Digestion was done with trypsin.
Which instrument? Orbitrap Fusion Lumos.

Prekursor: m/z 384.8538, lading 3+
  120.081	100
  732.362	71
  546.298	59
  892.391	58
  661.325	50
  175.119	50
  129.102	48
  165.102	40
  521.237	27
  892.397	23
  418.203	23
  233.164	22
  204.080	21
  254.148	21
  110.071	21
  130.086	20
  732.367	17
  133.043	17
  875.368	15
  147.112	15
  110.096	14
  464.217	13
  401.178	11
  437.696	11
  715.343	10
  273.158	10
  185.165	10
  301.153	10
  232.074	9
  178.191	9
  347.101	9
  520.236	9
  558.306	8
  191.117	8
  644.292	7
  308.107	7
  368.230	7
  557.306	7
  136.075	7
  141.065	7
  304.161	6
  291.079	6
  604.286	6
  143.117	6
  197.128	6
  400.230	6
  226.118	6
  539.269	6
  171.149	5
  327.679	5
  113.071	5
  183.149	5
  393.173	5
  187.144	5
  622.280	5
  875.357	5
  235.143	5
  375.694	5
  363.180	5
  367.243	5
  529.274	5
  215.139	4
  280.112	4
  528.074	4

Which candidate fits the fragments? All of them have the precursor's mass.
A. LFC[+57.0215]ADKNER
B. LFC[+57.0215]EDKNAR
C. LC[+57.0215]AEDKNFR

A. Counting the matched b and y ions gives 8 for A, 4 for B and 2 for C.

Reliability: 99%
Assignments: 120.081 imm F, 133.043 imm C(cam), 175.119 y1, 204.080 internal C[+57.0215]A-CO, 232.074 internal C[+57.0215]A, 233.164 a2, 280.112 internal FC[+57.0215]-CO, 304.161 y2, 308.107 internal FC[+57.0215], 347.101 internal C[+57.0215]AD, 401.178 y3-NH3, 418.203 y3, 437.696 y7-H2O^2, 520.236 y8^2, 529.274 y4-NH3, 546.298 y4, 644.292 y5-NH3, 661.325 y5, 715.343 y6-NH3, 732.362 y6, 875.368 y7-NH3, 892.397 y7